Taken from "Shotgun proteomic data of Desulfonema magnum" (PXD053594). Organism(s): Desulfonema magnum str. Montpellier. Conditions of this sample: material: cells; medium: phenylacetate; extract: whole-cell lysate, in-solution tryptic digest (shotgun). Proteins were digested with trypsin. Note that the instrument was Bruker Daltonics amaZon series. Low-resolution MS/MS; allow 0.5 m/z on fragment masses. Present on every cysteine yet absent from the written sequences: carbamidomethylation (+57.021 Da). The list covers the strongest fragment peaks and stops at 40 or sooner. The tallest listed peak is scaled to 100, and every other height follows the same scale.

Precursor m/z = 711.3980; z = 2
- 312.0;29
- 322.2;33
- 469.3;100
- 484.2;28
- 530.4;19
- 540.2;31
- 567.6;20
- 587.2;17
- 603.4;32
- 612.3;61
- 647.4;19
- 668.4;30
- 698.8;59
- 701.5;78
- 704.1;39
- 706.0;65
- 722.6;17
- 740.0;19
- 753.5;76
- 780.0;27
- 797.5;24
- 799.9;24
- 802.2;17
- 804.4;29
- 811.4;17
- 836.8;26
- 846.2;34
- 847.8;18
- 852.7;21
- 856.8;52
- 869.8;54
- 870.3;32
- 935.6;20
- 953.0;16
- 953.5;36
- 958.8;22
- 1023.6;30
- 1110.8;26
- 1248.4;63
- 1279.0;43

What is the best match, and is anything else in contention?
- VVISGNVQGVFFR | 99%

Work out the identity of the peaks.
| m/z | ion |
|---|---|
| 322.2 | y2 |
| 469.3 | y3 |
| 612.3 | y11^2 |
| 753.5 | y6 |
| 797.5 | b8 |
| 935.6 | b10-H2O |
| 953.5 | b10 |
| 1023.6 | y9 |

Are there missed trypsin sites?
None.

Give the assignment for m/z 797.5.
m/z 797.5 is due to b8, that is, the first 8 residues (VVISGNVQ), charge 1+.

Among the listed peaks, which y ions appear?
y2, y3, y6, y9 and y11.

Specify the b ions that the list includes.
b8 and b10.